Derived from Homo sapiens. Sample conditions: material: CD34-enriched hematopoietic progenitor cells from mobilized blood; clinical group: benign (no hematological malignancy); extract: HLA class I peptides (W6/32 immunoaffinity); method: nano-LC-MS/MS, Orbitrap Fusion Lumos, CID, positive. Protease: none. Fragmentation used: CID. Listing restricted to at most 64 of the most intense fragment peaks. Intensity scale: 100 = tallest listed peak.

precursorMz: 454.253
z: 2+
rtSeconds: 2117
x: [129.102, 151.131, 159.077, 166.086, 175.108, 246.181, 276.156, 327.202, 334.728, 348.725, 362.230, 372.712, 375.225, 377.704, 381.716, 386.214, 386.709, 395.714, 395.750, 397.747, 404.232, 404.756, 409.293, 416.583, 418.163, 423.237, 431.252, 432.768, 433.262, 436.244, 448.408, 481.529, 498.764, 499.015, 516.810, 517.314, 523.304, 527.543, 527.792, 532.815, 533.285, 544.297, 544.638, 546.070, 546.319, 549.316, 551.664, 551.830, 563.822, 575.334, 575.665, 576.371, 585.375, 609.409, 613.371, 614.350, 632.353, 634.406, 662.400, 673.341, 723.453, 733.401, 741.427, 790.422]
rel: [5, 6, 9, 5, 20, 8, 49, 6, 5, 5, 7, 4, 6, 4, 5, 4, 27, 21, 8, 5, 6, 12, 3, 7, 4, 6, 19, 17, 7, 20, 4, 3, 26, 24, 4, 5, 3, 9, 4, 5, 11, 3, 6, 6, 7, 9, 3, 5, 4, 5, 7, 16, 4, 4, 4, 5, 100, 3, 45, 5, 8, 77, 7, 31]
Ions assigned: [(632.353, "b6"), (733.401, "b7"), (276.156, "y3"), (790.422, "b8"), (386.709, "b8-18^2+"), (395.714, "b8^2+"), (175.108, "y2"), (533.285, "b5"), (159.077, "internal AS"), (375.225, "y4"), (386.214, "b4")]
Best match: ARASFVTGV
Match probability: 0.99
Chemical formula: C40H66N12O12 | Calculated monoisotopic mass: 906.4923 Da | Bonds covered: 5 of 8 | Protein match: Myeloperoxidase (MPO, P05164) | Protein's organism: Homo sapiens | Stretches of unproven order: A1-S4